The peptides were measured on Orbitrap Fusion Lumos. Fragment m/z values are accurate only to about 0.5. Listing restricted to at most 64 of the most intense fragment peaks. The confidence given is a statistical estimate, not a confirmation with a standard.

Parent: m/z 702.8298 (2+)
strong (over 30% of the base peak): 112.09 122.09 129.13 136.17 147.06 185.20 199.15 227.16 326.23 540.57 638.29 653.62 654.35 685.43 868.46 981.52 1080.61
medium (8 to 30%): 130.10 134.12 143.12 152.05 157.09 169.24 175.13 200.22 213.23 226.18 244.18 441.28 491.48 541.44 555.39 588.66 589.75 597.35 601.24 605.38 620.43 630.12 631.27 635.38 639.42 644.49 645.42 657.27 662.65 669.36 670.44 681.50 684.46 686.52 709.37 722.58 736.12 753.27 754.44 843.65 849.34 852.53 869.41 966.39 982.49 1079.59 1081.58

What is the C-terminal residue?
Arginine (R).

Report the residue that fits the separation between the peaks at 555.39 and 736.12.
The gap equals 180.73 and corresponds to threonine (T) with phosphorylation, which has a residue mass of 181.01.

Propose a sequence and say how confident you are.
1. ILVLDDT(ph)NHER: 99%

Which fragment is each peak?
157.09 [y1-H2O], 175.13 [y1], 199.15 [a2], 227.16 [b2], 326.23 [b3], 441.28 [y3], 540.57 [y8 2+ or y9-H3PO4 2+], 555.39 [y4], 589.75 [y9 2+], 638.29 [y5-H3PO4], 639.42 [y5-H3PO4 M+1], 653.62 [precursor-H3PO4 2+], 669.36 [b6], 736.12 [y5], 753.27 [y6-H3PO4], 868.46 [y7-H3PO4], 966.39 [y7], 981.52 [y8-H3PO4], 982.49 [y8-H3PO4 M+1], 1079.59 [y8], 1080.61 [y9-H3PO4], 1081.58 [y9-H3PO4 M+1]

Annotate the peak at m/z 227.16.
The ion observed at m/z 227.16 is b2. It represents the first 2 residues (IL), charge 1+.

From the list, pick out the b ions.
b2, b3 and b6.

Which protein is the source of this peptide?
2',3'-cyclic-nucleotide 3'-phosphodiesterase (CNP, P09543), residues 118 to 128.

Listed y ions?
y1, y3, y4, y5, y7, y8 and y9.